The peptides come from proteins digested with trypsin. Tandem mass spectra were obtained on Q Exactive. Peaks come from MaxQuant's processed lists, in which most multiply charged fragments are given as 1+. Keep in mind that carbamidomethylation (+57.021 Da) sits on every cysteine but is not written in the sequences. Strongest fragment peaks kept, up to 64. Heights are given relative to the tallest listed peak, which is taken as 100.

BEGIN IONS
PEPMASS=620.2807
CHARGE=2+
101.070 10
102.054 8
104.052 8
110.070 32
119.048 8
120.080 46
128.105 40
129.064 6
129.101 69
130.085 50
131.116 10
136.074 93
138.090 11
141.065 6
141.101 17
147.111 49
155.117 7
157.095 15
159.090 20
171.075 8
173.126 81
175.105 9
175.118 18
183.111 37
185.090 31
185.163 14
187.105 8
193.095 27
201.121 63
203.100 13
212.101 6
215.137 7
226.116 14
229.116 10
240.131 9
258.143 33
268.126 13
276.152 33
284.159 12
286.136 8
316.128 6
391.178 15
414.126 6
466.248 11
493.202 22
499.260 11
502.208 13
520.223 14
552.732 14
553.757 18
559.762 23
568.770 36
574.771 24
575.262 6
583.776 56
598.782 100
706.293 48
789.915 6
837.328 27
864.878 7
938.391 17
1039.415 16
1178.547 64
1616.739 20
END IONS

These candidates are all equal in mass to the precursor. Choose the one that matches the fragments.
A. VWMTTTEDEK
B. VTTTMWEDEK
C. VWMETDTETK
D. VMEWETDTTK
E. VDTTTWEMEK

Answer: B

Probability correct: 99%
Interpreted peaks:
  102.05 imm(E)
  104.05 imm(M)
  129.10 y1-H2O
  130.09 y1-NH3
  147.11 y1
  159.09 imm(W)
  173.13 a2
  183.11 b2-H2O
  201.12 b2
  258.14 y2-H2O
  276.15 y2
  284.16 b3-H2O
  391.18 y3
  502.21 y4-H2O
  520.22 y4
  706.29 y5
  837.33 y6
  938.39 y7
  1039.42 y8